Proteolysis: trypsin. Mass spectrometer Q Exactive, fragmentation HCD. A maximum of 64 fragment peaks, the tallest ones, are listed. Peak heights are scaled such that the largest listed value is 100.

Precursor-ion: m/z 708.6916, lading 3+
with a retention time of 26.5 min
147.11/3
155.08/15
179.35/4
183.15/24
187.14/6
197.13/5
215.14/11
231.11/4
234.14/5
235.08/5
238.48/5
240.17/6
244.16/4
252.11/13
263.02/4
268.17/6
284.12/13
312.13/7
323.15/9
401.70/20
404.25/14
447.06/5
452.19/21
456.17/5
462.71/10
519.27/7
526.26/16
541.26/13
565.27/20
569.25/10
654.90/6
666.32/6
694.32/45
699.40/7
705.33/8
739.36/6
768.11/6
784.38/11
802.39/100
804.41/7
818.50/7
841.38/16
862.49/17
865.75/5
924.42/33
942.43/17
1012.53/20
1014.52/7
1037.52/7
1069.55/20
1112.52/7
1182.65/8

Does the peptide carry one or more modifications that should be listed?
No modifications to list.

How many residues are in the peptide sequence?
It has 20 residues.

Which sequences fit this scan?
NHAEIEFTIGPIPADDGISK
Conf.: 99%

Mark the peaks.
147.11 is y1, 234.14 is y2, 404.25 is y4, 519.27 is y5, 705.33 is y7, 802.39 is y8, 401.70 is y8(2+), 1012.53 is y10, 1069.55 is y11, 1182.65 is y12, 252.11 is b2, 323.15 is b3, 452.19 is b4, 565.27 is b5, 694.32 is b6, 841.38 is b7, 942.43 is b8, 1112.52 is b10, 784.38 is y8-H2O, 235.08 is b2-NH3, 924.42 is b8-H2O, 462.71 is b8-H2O(2+), 666.32 is a6, 155.08 is int. GP, 187.14 is int. TI-CO, 197.13 is int. TI-H2O, 215.14 is int. TI, 268.17 is int. IGP, 284.12 is int. PAD, 456.17 is int. PADDG, 569.25 is int. PADDGI

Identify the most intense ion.
Identity of m/z 802.39: y8 - the last 8 residues (PADDGISK), charge 1+.

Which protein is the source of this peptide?
Alpha-mannosidase At3g26720 (At3g26720, P94078, Arabidopsis thaliana), residues 698 to 717; the same sequence is also encoded elsewhere (other genes: 3).